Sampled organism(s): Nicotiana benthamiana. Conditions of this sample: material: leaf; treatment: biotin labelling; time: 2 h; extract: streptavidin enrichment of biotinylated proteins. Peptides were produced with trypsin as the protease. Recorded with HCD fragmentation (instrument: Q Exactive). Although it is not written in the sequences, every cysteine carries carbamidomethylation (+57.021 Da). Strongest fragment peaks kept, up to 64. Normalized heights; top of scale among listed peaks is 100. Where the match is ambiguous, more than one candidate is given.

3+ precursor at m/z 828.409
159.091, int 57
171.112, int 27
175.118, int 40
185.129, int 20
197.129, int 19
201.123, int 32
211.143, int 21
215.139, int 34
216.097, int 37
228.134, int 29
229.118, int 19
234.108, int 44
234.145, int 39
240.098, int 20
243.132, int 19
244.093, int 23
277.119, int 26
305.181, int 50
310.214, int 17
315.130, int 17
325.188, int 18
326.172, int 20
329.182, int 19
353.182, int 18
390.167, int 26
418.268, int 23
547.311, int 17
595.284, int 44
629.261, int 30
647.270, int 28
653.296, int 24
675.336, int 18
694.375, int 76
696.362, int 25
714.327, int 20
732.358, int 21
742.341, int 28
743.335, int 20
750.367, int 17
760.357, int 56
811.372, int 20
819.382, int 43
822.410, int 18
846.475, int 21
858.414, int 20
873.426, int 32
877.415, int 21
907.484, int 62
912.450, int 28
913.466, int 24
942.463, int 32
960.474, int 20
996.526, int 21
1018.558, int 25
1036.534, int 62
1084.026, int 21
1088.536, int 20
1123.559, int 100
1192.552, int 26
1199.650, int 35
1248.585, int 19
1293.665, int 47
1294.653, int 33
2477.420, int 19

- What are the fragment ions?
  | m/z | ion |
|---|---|
| 234.145 | y2 |
| 305.181 | y3 |
| 418.268 | y4 |
| 547.311 | y5 |
| 694.375 | y6 |
| 907.484 | y8 |
| 1036.534 | y9 |
| 1123.559 | y10 |
| 1293.665 | y12 |
| 647.270 | b5 |
| 760.357 | b6 |
| 873.426 | b7 |
| 960.474 | b8 |
| 201.123 | y4-NH3++ |
| 240.098 | b2-H2O |
| 353.182 | b3-H2O |
| 629.261 | b5-H2O |
| 742.341 | b6-H2O |
| 743.335 | b6-NH3 |
| 942.463 | b8-H2O |
| 732.358 | a6 |
| 822.410 | prec-H2O+++ |
| 171.112 | int. GL |
| 185.129 | int. IA |
| 215.139 | int. LE-CO |
| 216.097 | int. EN-CO |
| 243.132 | int. LE |
| 244.093 | int. EN |
| 277.119 | int. FE |
| 390.167 | int. LEM(+15.99) |

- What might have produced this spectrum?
  EQLEM(+15.99)ILSTEGLSENVFEIASK, 0.99

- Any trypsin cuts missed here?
  Zero missed sites.

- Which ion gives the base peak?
  The annotation at m/z 1123.559 is y10, which stands for the last 10 residues (SENVFEIASK), charge 1+.